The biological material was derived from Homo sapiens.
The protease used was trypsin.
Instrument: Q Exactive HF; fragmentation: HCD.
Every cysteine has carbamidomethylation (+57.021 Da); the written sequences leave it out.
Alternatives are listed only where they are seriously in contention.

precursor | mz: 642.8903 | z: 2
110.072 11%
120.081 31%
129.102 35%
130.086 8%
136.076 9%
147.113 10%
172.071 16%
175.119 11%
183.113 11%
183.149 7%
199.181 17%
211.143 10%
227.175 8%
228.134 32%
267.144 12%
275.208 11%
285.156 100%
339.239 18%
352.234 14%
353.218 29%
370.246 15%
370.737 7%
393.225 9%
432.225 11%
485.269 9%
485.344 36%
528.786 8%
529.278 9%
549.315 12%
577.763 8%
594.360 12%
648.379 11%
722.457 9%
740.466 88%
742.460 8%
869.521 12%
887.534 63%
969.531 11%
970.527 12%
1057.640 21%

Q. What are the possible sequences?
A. INGIFPGTPLKK, firm

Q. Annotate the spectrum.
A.
147.113 → y1
275.208 → y2
485.344 → y4
740.466 → y7
370.737 → y7^2
887.534 → y8
1057.640 → y10
228.134 → b2
285.156 → b3
129.102 → y1-18
130.086 → y1-17
722.457 → y7-18
869.521 → y8-18
267.144 → b3-18
172.071 → int. NG
183.149 → int. PL-28
211.143 → int. PL
339.239 → int. PLK
432.225 → int. NGIF
594.360 → int. PGTPLK
120.081 → Imm-F

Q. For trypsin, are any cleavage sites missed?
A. The peptide has 1, after K11.

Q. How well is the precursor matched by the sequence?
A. We calculate m/z 642.8874, so the error is +4.6 ppm.

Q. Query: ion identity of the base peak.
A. m/z 285.156 is assigned as b3, that is, the first 3 residues (ING), charge 1+.